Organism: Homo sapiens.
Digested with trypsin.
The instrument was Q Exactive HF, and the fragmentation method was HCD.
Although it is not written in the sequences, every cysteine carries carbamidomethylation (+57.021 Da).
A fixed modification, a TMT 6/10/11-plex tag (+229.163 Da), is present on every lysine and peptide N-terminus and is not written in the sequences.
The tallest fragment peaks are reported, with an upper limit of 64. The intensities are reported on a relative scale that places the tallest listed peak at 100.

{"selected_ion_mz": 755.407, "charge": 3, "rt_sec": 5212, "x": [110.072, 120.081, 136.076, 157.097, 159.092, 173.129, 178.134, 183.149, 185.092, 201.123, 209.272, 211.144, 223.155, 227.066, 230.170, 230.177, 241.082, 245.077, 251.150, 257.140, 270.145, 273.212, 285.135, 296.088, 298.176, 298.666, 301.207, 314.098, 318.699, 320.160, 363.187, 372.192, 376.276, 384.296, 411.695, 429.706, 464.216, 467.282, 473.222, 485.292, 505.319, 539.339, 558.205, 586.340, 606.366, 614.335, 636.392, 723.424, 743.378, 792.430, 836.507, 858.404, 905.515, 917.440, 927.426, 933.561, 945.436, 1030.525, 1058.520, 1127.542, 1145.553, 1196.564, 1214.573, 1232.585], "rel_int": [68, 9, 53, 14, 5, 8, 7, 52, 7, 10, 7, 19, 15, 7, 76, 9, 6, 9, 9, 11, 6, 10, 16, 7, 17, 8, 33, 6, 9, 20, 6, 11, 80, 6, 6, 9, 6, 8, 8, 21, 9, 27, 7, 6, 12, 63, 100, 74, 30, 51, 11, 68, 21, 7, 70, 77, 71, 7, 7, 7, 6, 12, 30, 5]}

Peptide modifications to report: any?
No modifications to list.

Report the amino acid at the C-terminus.
Residue: lysine (K).

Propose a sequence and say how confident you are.
APSEEDSLSSVPISPYK
Certainty: 99%
Other possibilities: -

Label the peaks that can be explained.
mz,ion
136.076,immonium Y
157.097,internal-PS-CO
173.129,internal-SL-CO
183.149,internal-PI-CO
185.092,internal-PS
201.123,internal-SL
211.144,internal-PI
227.066,internal-ED-H2O
230.170,intact tag
245.077,internal-ED
273.212,a1
298.176,internal-PIS
301.207,b1
318.699,y3^2
376.276,y1
467.282,y6^2
485.292,b3
539.339,y2
558.205,internal-PSEED
586.340,a4
614.335,b4
636.392,y3
723.424,y4
743.378,b5
836.507,y5
858.404,b6
917.440,a7
927.426,b7-H2O
933.561,y6
945.436,b7
1030.525,a8
1058.520,b8
1127.542,b9-H2O
1145.553,b9
1214.573,b10-H2O
1232.585,b10

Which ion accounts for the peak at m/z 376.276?
m/z 376.276 is assigned as y1, that is, the last residue (K), charge 1+.

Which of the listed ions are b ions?
b1, b3, b4, b5, b6, b7, b8, b9 and b10.

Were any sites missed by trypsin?
Zero missed sites.

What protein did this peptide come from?
Small ribosomal subunit protein mS40 (MRPS18B, Q9Y676), residues 36 to 52.